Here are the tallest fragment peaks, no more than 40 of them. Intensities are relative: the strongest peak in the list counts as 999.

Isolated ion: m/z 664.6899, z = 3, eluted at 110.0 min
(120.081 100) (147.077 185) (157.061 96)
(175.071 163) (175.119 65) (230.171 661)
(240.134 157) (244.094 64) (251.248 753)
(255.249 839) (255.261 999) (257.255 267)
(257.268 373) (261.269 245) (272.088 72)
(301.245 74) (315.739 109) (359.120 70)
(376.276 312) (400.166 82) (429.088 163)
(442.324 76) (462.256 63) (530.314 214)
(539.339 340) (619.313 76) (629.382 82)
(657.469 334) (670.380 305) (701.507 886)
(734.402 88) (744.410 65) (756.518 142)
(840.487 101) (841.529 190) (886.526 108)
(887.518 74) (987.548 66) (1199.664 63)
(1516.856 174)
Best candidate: SSSDVGK(tmt)DFGLMYK(tmt) [0.99]
Monoisotopic mass: 1991.0440 Da | Error: +2.0 ppm | Bond coverage: 7 of 13 | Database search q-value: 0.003 | Order not fixed by the main ion series: S3-V5, G6-D8, G10-L11
Fragment annotation:
120.08,Imm-F
147.08,a2
157.06,b2-H2O
175.07,b2
230.17,intact tag
244.09,b3-H2O
359.12,b4-H2O
376.28,y1
530.31,int(GK(tmt)D)
539.34,y2
629.38,int(DVGK(tmt))
670.38,y3
840.49,y5
987.55,y6
1516.86,y9

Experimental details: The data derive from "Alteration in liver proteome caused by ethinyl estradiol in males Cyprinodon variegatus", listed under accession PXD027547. The sample under study is from Cyprinodon variegatus. Sample details: run type: fraction series; material: liver; sex: male; TMT mix: 5 ethinyl estradiol 100 ng/L pools and 5 solvent control (DMSO) pools; time: 7 days exposure. Digest: trypsin. MS instrument: LTQ Orbitrap Elite.